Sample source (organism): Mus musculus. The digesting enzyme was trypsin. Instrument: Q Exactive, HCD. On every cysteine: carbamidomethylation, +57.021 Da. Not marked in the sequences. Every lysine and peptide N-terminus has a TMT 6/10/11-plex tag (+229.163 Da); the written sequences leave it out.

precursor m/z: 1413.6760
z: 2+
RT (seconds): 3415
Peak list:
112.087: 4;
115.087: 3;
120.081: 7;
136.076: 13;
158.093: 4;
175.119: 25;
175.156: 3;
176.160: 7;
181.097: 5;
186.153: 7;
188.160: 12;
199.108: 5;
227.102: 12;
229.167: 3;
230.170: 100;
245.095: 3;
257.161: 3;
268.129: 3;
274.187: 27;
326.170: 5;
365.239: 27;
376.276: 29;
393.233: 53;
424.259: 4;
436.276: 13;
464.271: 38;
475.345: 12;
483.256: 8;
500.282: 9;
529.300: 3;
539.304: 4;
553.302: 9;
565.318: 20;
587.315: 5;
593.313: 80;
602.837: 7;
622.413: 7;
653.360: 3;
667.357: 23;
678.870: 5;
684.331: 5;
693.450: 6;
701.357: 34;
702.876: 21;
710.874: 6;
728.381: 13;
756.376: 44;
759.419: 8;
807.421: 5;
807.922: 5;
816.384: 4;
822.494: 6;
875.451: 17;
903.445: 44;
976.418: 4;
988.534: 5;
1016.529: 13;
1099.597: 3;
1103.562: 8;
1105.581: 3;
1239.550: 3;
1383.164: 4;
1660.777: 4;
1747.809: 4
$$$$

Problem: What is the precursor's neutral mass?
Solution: 2825.337 Da, the result of (m/z minus 1.00728) times 2.

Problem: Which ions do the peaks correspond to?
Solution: 175.12 = y1 +R, 274.19 = y2 +V, 500.28 = y4 +PE, 587.32 = y5 +S, 701.36 = y6 +N, 816.38 = y7 +D, 976.42 = y8 +C, 393.23 = b1 +Y, 464.27 = b2 +A, 593.31 = b3 +E, 756.38 = b4 +Y, 903.45 = b5 +F, 1016.53 = b6 +I, 1103.56 = b7 +S, 158.09 = y1-NH3, 257.16 = y2-NH3, 483.26 = y4-NH3, 684.33 = y6-NH3, 365.24 = a1, 436.28 = a2, 565.32 = a3, 728.38 = a4, 875.45 = a5, 988.53 = a6, 199.11 = internal PE-CO, 227.10 = internal PE, 245.10 = internal PM(ox), 326.17 = internal PEV, 112.09 = imm R-NH3, 120.08 = imm F, 136.08 = imm Y, 230.17 = tag ion

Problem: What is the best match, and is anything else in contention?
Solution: YAEYFISPM(ox)LQYVCDNSPEVR [very strong]

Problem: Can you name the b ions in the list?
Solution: b1, b2, b3, b4, b5, b6 and b7.

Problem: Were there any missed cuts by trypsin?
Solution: No, none.

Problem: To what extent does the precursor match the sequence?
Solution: The computed m/z is 1413.6694; the error is therefore +4.6 ppm.